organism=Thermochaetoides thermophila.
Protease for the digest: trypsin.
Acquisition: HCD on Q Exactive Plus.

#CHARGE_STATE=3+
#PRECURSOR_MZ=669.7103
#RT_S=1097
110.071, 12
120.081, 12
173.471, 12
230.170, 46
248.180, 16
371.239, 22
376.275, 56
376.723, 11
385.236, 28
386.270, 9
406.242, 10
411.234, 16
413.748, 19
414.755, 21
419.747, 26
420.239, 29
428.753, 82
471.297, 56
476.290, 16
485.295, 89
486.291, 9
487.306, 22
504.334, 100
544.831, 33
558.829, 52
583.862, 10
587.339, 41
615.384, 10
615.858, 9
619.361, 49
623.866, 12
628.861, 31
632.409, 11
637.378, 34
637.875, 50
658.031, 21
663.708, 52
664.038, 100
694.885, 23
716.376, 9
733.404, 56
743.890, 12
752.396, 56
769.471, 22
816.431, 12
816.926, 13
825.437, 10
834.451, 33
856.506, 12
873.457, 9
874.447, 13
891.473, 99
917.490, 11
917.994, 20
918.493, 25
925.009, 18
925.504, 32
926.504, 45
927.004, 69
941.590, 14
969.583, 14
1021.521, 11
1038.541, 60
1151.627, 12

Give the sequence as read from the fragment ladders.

In neutral form, the 3+ precursor at m/z 669.7103 has a mass of 2006.109 Da.

Series: y; read from: C-terminus; start: water plus a proton (19.018):
y1 376.275: +357.257 = K(+229.16)
y2 504.334: +128.059 = Q
y3 619.361: +115.027 = D
y4 733.404: +114.043 = N
y5 834.451: +101.047 = T
y6 891.473: +57.022 = G
y7 1038.541: +147.068 = F
y8 1151.627: +113.086 = L/I
Remaining mass between the last y ion and MH+: 855.49 = residues left unassigned

The b-ion series, read from the N-terminus, with a start of 1.007 (one proton):
b1 386.270: +385.263 = R with the terminal +229.16
b3 632.409: +246.139 = a mass that would fit F + V
b4 769.471: +137.062 = H
b5 856.506: +87.035 = S
b6 969.583: +113.077 = L/I

What the steps support is [TMT6plex]-R(246.139 Da)HSLFGTNDQK[TMT6plex]; they leave the rest open. Any L could be I.

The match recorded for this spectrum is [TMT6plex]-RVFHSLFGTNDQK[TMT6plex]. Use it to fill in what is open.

246.139 Da is VF, whose residues add up to 246.137.
The peptide's calculated mass is 2006.110 Da.

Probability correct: 0.99
Marked peaks:
110.071: imm. H
120.081: imm. F
230.170: whole tag
376.275: y1
376.723: b4-NH3++
385.236: b4++
386.270: b1
419.747: b5-H2O++
420.239: b5-NH3++
428.753: b5++
476.290: b6-H2O++
485.295: b6++
487.306: y2-NH3
504.334: y2
558.829: b7++
587.339: b8++
615.384: b3-NH3
619.361: y3
628.861: b9-H2O++
632.409: b3
663.708: prec-H2O+++
664.038: prec-NH3+++
694.885: b10++
716.376: y4-NH3
733.404: y4
743.890: b11-NH3++
752.396: b11++
769.471: b4
816.431: b12++
816.926: b12++ isotope
834.451: y5
856.506: b5
873.457: y6-H2O
874.447: y6-NH3
891.473: y6
941.590: a6
969.583: b6
1021.521: y7-NH3
1038.541: y7
1151.627: y8